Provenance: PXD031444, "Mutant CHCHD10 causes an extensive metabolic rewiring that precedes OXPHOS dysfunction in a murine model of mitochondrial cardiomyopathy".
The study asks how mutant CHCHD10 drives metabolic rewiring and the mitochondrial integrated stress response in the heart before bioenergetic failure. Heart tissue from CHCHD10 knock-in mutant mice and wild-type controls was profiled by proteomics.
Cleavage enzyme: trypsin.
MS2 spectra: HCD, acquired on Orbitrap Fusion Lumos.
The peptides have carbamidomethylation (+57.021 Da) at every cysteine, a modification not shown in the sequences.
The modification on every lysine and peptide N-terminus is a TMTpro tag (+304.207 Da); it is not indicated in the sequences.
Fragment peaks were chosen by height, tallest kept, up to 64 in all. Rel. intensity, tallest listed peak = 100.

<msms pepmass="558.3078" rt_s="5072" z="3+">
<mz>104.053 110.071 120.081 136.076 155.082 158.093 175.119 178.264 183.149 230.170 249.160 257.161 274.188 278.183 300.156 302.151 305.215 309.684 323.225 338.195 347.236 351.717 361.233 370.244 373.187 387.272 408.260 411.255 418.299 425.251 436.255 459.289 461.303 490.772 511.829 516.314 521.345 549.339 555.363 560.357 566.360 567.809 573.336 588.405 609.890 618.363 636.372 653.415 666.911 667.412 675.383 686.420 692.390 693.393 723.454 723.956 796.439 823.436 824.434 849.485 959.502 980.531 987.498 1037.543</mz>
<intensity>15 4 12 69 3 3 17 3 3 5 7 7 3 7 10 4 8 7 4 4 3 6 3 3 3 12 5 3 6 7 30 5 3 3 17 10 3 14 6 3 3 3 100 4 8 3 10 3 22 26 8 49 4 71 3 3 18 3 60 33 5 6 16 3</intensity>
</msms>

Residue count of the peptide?
Length: 12 residues.

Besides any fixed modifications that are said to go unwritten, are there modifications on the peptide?
No, none.

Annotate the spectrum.
* 175.119 = y1 +R
* 274.188 = y2 +V
* 387.272 = y3 +I
* 516.314 = y4 +E
* 573.336 = y5 +G
* 686.420 = y6 +L
* 849.485 = y7 +Y
* 980.531 = y8 +M
* 1037.543 = y9 +G
* 436.255 = b1 +M
* 549.339 = b2 +I
* 636.372 = b3 +S
* 693.393 = b4 +G
* 824.434 = b5 +M
* 987.498 = b6 +Y
* 158.093 = y1-NH3
* 257.161 = y2-NH3
* 370.244 = y3-NH3
* 618.363 = b3-H2O
* 675.383 = b4-H2O
* 408.260 = a1
* 521.345 = a2
* 796.439 = a5
* 959.502 = a6
* 300.156 = LGE internal
* 104.053 = immonium M
* 136.076 = immonium Y
* 305.215 = whole tag

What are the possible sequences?
MISGMYLGEIVR
Probability: 99%

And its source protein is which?
Hexokinase-3 (Hk3, Q3TRM8), residues 749 to 760; number of other genes with the same peptide: 2.

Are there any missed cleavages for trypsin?
Count: 0.